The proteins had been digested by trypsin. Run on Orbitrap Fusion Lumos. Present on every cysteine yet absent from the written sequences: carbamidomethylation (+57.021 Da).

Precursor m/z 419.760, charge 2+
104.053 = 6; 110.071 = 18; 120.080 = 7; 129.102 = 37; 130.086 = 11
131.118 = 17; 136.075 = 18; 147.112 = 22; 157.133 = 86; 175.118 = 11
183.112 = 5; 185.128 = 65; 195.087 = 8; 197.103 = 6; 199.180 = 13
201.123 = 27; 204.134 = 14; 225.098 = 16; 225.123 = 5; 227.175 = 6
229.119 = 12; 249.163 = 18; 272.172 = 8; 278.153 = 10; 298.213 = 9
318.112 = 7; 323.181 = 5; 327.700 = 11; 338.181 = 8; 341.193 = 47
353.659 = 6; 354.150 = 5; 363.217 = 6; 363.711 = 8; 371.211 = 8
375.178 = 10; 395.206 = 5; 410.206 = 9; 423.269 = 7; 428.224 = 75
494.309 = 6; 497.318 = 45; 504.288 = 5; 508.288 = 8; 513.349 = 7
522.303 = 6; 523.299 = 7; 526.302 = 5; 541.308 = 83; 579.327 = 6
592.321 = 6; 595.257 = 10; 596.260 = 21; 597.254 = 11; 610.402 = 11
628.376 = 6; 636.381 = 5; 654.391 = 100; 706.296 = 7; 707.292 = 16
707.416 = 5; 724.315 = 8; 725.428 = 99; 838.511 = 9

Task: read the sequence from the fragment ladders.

A precursor at m/z 419.760 with charge 2+ means a neutral mass of 837.505 Da.

y ladder (C-terminus first), start = water + proton (19.018):
y1 147.112: +128.094 = K
y2 204.134: +57.022 = G
y3 341.193: +137.059 = H
y4 428.224: +87.031 = S
y5 541.308: +113.084 = L/I
y6 654.391: +113.083 = L/I
y7 725.428: +71.037 = A
Mass difference, last y ion to MH+: 113.08 = L/I

b fragments, read from the N-terminus, starting with one proton (1.007):
b2 185.128: +184.121 = a gap that could be A + L/I
b3 298.213: +113.085 = L/I

Assigned peptide IAIISHGK, theoretical mass 837.507 Da. The mass differences alone cannot distinguish L from I.

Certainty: confident
Assigned peaks: y6 654.39; y7 725.43; a2 157.13; y5 541.31; y4 428.22; b2 185.13; y3 341.19; y1-H2O 129.10; int IS 201.12; y1 147.11; immonium H 110.07; int SH 225.10; y2 204.13; int II-CO 199.18; y1-NH3 130.09; y6^2 327.70; b3 298.21; parent 838.51; int ISH 338.18; int HG 195.09; y5-H2O 523.30; y7^2 363.22; int II 227.18; int SH-CO 197.10; y7-H2O 707.42; int IS-H2O 183.11; y6-H2O 636.38; y3-H2O 323.18